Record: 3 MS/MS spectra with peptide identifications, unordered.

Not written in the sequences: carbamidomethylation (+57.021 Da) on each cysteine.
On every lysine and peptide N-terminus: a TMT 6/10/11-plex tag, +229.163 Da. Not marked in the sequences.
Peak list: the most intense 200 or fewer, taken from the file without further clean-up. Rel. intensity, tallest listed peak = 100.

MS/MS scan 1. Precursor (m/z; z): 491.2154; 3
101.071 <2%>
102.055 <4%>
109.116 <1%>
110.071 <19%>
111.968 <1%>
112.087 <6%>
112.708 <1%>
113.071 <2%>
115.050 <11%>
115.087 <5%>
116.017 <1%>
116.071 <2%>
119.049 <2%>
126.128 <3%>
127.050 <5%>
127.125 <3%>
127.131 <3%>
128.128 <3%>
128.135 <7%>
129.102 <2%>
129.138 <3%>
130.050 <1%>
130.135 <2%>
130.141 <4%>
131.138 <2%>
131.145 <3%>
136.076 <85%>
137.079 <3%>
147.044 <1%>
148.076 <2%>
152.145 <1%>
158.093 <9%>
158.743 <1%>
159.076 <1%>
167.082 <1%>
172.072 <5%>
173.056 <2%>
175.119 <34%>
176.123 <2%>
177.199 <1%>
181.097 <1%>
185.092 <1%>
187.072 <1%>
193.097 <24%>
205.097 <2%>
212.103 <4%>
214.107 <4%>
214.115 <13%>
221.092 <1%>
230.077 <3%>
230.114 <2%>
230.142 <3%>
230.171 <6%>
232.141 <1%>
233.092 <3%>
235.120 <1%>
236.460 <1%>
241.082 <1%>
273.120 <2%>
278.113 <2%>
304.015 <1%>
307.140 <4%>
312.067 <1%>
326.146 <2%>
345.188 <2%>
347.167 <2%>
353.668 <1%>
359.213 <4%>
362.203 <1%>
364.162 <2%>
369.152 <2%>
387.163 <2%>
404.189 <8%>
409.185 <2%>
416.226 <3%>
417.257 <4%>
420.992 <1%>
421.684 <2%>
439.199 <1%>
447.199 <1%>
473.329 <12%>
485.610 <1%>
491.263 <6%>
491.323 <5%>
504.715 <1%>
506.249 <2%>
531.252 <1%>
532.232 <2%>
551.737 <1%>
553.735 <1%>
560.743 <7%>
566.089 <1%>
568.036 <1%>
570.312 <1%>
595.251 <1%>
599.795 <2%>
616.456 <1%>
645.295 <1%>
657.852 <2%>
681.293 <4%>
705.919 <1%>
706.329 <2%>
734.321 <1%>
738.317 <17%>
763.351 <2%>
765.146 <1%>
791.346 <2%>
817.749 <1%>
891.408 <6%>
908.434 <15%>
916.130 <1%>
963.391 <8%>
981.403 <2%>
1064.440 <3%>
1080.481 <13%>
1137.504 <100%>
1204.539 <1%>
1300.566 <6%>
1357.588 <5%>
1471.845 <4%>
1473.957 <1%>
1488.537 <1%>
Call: EM(ox)QENDASM(ox)R
Estimated probability: 0.90
Labelled peaks: 101.07 is imm(Q), 102.06 is imm(E), 112.09 is imm(R-NH3), 126.13 is reporter ion, 127.13 is reporter ion, 127.13 is reporter ion, 128.13 is reporter ion, 128.14 is reporter ion, 129.14 is reporter ion, 130.14 is reporter ion, 130.14 is reporter ion, 131.14 is reporter ion, 131.15 is reporter ion, 158.09 is y1-NH3, 175.12 is y1, 176.12 is y1 M+1, 205.10 is y3²⁺, 230.17 is cleaved tag, 345.19 is y3-CH4SO, 359.21 is b1, 409.19 is y3, 416.23 is y4-CH4SO, 506.25 is b2, 531.25 is y5-CH4SO, 570.31 is b3-CH4SO, 595.25 is y5, 645.30 is y6-CH4SO, 763.35 is b4

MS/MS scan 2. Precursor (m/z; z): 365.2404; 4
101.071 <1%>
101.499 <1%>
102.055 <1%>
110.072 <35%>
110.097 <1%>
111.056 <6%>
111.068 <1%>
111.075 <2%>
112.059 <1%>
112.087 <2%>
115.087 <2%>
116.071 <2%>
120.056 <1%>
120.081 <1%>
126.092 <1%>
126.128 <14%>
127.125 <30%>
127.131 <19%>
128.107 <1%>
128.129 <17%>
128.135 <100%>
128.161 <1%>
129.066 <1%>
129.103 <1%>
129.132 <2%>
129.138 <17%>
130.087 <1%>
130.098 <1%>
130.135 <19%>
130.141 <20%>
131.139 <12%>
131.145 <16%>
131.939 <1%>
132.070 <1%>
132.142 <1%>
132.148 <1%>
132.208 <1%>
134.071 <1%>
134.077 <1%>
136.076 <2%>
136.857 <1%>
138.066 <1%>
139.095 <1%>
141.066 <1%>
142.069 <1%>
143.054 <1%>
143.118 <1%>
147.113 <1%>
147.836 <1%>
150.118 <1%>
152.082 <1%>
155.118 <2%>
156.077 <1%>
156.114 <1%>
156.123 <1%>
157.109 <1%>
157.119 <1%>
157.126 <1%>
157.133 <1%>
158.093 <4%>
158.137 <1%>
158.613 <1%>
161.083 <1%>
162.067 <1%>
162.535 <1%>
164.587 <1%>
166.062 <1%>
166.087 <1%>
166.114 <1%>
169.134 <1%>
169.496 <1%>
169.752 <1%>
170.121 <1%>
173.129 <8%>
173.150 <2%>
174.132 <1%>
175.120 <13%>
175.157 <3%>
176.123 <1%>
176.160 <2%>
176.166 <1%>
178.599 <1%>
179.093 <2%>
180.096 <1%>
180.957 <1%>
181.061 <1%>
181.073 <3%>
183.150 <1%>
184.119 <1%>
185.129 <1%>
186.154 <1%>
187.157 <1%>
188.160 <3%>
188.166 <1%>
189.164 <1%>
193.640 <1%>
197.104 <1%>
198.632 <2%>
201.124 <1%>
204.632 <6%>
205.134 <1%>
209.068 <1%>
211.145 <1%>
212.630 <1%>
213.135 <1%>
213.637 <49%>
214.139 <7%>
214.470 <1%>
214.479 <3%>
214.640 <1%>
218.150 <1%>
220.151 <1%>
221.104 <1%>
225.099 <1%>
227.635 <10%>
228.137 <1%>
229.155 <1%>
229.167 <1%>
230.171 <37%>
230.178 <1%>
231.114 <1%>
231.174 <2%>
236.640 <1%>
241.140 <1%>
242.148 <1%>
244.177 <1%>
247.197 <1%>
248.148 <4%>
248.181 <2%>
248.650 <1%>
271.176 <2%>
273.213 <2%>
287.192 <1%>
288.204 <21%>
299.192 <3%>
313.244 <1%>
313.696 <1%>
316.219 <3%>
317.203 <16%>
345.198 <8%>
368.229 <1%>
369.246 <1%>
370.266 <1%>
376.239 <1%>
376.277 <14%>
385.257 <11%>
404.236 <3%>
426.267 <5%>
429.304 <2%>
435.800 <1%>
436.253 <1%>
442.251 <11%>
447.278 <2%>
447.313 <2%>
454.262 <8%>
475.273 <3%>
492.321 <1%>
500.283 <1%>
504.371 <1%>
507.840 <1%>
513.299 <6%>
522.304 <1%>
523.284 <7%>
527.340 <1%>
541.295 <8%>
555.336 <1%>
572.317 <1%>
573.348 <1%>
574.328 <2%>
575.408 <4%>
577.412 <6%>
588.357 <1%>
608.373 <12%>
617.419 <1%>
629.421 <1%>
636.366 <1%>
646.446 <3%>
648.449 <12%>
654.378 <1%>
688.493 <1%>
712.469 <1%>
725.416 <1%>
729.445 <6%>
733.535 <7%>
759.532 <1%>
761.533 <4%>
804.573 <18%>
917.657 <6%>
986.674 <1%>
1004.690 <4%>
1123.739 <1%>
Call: SHSLAKK
Estimated probability: 0.99
Labelled peaks: 110.07 is imm(H), 126.13 is reporter ion, 127.13 is reporter ion, 127.13 is reporter ion, 128.13 is reporter ion, 128.14 is reporter ion, 129.13 is reporter ion, 129.14 is reporter ion, 130.14 is reporter ion, 130.14 is reporter ion, 131.14 is reporter ion, 131.15 is reporter ion, 227.64 is b2²⁺, 228.14 is b2²⁺ M+1, 230.17 is cleaved tag, 231.17 is cleaved tag M+1, 317.20 is b1, 376.28 is y1, 426.27 is a2, 436.25 is b2-H2O, 454.26 is b2, 513.30 is a3, 523.28 is b3-H2O, 541.30 is b3, 629.42 is int(SLAK), 636.37 is b4-H2O, 654.38 is b4, 725.42 is b5, 733.54 is y2, 804.57 is y3, 917.66 is y4, 986.67 is y5-H2O, 1004.69 is y5, 1123.74 is y6-H2O

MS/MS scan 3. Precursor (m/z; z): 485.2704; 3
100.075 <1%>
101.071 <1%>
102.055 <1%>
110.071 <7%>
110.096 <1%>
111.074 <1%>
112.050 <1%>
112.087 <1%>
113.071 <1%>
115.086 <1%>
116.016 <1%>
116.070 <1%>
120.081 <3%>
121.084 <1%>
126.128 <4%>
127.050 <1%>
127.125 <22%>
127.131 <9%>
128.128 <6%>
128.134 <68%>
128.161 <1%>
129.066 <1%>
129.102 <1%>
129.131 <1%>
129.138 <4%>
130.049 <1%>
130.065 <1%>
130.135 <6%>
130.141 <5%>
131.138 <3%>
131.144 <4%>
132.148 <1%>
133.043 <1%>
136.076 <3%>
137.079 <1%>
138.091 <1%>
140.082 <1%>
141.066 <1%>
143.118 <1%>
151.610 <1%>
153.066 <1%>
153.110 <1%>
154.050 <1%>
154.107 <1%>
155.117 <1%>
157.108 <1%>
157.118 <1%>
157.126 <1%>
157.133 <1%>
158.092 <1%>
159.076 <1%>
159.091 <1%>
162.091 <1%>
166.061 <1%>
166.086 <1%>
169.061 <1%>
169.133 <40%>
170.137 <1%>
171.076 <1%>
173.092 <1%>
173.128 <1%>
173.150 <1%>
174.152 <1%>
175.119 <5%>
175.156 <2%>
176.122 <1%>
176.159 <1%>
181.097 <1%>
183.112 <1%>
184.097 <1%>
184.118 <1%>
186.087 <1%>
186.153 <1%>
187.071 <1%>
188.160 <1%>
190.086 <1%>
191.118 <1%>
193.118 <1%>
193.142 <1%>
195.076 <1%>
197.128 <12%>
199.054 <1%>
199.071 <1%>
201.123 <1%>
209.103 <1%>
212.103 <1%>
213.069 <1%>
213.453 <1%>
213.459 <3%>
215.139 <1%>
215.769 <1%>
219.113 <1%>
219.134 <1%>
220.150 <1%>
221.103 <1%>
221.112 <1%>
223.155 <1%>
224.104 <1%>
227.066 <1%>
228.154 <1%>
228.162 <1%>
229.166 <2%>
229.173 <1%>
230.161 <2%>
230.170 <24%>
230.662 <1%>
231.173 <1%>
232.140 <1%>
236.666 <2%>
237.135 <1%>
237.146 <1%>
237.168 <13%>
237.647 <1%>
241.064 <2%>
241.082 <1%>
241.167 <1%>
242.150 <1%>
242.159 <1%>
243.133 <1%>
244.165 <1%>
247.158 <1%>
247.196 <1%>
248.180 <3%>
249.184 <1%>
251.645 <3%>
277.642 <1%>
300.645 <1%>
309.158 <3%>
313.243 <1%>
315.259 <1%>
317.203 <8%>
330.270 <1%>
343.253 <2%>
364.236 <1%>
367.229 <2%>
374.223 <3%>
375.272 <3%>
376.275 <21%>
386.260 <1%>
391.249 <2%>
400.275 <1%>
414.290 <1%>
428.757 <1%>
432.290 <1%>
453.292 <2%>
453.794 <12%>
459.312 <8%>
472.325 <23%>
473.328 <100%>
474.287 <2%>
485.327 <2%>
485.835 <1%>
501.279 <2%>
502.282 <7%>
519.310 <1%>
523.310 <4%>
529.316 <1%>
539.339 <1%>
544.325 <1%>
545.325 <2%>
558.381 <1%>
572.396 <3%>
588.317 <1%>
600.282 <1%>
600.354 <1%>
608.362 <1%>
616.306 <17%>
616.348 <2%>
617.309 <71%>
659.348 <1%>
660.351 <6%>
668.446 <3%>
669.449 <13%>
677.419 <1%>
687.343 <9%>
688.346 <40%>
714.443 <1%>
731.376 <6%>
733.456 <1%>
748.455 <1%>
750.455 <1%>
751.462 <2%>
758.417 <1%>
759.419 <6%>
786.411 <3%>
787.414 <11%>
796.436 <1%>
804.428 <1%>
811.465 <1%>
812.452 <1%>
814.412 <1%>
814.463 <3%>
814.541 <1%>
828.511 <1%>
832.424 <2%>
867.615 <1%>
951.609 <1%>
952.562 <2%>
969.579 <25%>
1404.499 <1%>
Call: LGTDDTVM(ox)K
Estimated probability: 0.99
Labelled peaks: 126.13 is reporter ion, 127.13 is reporter ion, 127.13 is reporter ion, 128.13 is reporter ion, 128.13 is reporter ion, 129.13 is reporter ion, 129.14 is reporter ion, 130.14 is reporter ion, 130.14 is reporter ion, 131.14 is reporter ion, 131.14 is reporter ion, 132.15 is reporter ion M+1, 230.17 is cleaved tag, 231.17 is cleaved tag M+1, 315.26 is a1, 343.25 is b1, 376.28 is y1, 400.28 is b2, 459.31 is y2-CH4SO, 473.33 is a3, 523.31 is y2, 558.38 is y3-CH4SO, 616.35 is b4, 731.38 is b5, 804.43 is a6, 814.41 is b6-H2O, 832.42 is b6

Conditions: Taxon: Homo sapiens. Proteins were subjected to digestion with trypsin. Instrument for these spectra: Q Exactive HF-X. Fragment peaks have been charge-reduced to 1+ wherever their charge could be determined.